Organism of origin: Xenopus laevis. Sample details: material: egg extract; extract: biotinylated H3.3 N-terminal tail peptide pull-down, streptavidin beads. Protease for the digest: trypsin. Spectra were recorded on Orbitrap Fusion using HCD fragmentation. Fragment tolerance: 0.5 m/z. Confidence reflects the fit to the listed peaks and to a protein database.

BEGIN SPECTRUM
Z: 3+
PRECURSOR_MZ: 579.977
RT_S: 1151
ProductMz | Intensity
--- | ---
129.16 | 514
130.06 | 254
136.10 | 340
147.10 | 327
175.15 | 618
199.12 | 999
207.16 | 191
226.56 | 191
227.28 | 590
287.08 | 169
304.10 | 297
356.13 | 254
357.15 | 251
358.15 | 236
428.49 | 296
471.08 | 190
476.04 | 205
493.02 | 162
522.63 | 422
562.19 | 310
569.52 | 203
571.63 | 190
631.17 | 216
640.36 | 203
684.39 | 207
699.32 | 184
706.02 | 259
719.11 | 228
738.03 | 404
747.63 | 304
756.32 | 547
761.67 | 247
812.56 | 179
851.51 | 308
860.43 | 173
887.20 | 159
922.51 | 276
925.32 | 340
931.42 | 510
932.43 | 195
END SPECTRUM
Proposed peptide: LLTSGENTALSQYKGR
Estimated confidence: near certain, 99%
Modifications: none
Formula: C74H124N22O26
Theoretical neutral mass: 1736.9057 Da
Share of listed intensity explained: 36%
Cleavages seen: 6 of 15
Protein match: Glutathione peroxidase (gpx1.L, A0A8J0Q3V1)
Location: 27-42
Stretches of unproven order: S4-E6, N7-T8, L10-G15
Fragment annotation: 136.10 Y immonium, 175.15 y1, 199.12 a2, 227.28 b2, 471.08 y13+++, 569.52 y10++, 706.02 y13++, 756.32 y14++, 851.51 y7, 922.51 y8